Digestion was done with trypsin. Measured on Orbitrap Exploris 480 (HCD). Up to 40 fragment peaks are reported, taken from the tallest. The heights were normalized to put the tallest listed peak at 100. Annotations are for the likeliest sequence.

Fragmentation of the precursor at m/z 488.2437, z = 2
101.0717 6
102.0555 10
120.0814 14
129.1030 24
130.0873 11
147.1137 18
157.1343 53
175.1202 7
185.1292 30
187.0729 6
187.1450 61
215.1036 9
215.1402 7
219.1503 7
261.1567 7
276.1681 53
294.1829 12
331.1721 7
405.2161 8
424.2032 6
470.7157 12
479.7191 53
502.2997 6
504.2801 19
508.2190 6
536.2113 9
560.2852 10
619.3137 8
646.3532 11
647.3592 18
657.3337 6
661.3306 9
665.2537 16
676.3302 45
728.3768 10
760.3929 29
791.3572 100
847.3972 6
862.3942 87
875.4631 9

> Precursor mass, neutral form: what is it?
From (m/z − 1.00728) × 2 we get 974.473 Da.

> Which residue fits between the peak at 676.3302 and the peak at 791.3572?
The interval measures 115.0270 and matches aspartate (D), residue mass 115.0269.

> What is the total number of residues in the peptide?
Residue count: 9.

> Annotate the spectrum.
  175.1202 y_1 +R
  276.1681 y_2 +T
  504.2801 y_4 +LD
  619.3137 y_5 +D
  676.3302 y_6 +G
  791.3572 y_7 +D
  862.3942 y_8 +A
  185.1292 b_2 +IA
  157.1343 a_2
  187.0729 AD internal

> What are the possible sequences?
IADGDLDTR 99%

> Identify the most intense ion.
The peak at m/z 791.3572 is assigned to y_7, which represents the last 7 residues (DGDLDTR), charge 1+.

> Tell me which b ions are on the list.
b2.

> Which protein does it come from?
Methyl-accepting chemotaxis protein (C3Y92_02565, A0A4P6HY14, Solidesulfovibrio carbinolicus), residues 319 to 327.

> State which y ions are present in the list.
y1, y2, y4, y5, y6, y7 and y8.